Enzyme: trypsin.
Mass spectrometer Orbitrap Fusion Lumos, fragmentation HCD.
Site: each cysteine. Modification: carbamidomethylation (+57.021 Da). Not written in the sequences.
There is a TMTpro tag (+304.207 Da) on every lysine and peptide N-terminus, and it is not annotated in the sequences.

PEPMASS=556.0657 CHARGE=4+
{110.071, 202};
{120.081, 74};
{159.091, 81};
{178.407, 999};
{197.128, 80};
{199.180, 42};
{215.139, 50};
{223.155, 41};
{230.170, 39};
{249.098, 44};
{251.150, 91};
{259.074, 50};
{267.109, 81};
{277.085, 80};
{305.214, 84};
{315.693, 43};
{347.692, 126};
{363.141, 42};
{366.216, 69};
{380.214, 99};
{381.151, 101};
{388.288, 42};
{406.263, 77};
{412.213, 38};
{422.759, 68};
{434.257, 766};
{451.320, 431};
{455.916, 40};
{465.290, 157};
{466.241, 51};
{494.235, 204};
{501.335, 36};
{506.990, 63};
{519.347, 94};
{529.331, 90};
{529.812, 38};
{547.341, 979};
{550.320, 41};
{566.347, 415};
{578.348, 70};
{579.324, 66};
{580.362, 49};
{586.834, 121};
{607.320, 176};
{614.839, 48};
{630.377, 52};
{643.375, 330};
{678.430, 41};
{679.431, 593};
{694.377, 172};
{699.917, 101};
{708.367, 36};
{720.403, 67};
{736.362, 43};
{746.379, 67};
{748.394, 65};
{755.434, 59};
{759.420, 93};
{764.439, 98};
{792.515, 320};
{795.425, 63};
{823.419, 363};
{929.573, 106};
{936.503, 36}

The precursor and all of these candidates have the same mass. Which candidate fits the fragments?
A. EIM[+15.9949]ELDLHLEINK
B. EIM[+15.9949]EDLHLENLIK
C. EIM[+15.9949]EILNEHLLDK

Which one? C, EIM[+15.9949]EILNEHLLDK. The b and y ions that match come to 9 for A, 7 for B and 16 for C.

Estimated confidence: confident, 99%
Peak identities: 547.34 b2+, 434.26 b1+, 679.43 y3+, 451.32 y1+, 566.35 y2+, 823.42 b4+, 643.38 y8++, 792.52 y4+, 494.24 internal LNEH, 110.07 immonium H, 694.38 b3+, 465.29 y5++, 586.83 y7++, 929.57 y5+, 699.92 y9++, 381.15 internal NEH, 764.44 y10++, 519.35 a2+, 759.42 b4-CH4SO+, 251.15 internal HL, 529.33 b2-H2O+, 305.21 whole tag, 267.11 internal EH, 277.09 internal M[+15.9949]E, 406.26 a1+, 795.43 a4+, 755.43 y10-H2O++, 630.38 b3-CH4SO+, 259.07 internal M[+15.9949]E-H2O, 249.10 internal EH-H2O, 363.14 internal NEH-H2O, 223.16 internal HL-CO, 529.81 y6++, 936.50 b5+